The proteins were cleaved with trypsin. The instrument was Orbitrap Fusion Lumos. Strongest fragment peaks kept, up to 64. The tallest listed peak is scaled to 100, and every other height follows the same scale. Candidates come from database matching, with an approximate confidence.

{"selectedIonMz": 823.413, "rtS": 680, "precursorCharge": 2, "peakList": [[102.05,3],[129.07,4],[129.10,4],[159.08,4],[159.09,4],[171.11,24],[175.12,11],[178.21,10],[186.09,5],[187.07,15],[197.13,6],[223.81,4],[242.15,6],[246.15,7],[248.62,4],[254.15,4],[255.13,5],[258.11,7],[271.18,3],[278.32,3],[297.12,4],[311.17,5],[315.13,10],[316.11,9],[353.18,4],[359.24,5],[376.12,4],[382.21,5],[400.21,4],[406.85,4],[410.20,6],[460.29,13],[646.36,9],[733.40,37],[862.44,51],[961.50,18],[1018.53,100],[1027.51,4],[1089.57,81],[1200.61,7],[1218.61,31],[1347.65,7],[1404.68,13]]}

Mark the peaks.
* 175.12 = y1 +R
* 246.15 = y2 +A
* 359.24 = y3 +L
* 460.29 = y4 +T
* 646.36 = y5 +W
* 733.40 = y6 +S
* 862.44 = y7 +E
* 961.50 = y8 +V
* 1018.53 = y9 +G
* 1089.57 = y10 +A
* 1218.61 = y11 +E
* 1347.65 = y12 +E
* 1404.68 = y13 +G
* 171.11 = b2 +LG
* 242.15 = b3 +A
* 1200.61 = y11-H2O
* 410.20 = b5-H2O
* 129.07 = int GA
* 159.08 = int GE-CO
* 186.09 = int GAG
* 187.07 = int GE
* 258.11 = int AGE
* 315.13 = int GAGE
* 316.11 = int GEE
* 102.05 = immonium E
* 159.09 = immonium W

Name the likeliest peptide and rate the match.
  LGAGEEAGVESWTLAR [high, 99%]

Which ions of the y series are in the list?
y1, y2, y3, y4, y5, y6, y7, y8, y9, y10, y11, y12 and y13.